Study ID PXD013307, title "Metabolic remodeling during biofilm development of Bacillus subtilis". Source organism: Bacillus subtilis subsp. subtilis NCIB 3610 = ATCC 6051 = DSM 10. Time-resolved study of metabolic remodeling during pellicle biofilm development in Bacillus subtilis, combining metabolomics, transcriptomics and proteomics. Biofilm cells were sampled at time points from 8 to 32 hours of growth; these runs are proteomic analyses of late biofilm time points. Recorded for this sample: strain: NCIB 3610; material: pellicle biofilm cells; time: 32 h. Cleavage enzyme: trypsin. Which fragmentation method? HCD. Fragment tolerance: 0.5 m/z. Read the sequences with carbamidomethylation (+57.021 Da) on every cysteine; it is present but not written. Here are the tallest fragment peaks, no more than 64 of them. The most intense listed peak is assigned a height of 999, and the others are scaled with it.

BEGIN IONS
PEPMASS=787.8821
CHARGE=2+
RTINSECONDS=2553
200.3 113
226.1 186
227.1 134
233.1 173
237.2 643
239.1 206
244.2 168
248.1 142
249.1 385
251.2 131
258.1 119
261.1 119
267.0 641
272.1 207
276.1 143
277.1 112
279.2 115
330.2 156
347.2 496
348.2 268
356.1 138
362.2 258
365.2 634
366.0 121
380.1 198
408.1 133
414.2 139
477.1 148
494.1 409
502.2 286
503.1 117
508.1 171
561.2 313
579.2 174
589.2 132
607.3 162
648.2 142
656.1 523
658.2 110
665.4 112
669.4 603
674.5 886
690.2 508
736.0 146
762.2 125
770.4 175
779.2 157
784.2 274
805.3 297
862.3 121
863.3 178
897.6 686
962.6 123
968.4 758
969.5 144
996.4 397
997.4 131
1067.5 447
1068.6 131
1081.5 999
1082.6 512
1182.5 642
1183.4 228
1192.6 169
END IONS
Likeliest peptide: NLHELYDESWLR
How sure: almost certain
Mass error: -1.8 ppm
Explained intensity: 38%
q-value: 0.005
Protein match: Type II methyltransferase M1.BsuMI (ydiO, O34939)
Residues: 59-70
Taxon: Bacillus subtilis
Precursor neutral mass: 1573.750 Da
Residues the ladder does not order: N1-L2, S9-R12
Fragment annotation:
  347.2 b3-H2O
  365.2 b3
  366.0 b3 isotope
  477.1 b4-NH3
  494.1 b4
  561.2 y4
  579.2 a5
  589.2 b5-H2O
  607.3 b5
  674.5 y10(2+)
  690.2 y5
  770.4 b6
  805.3 y6
  968.4 y7
  969.5 y7 isotope
  1081.5 y8
  1082.6 y8 isotope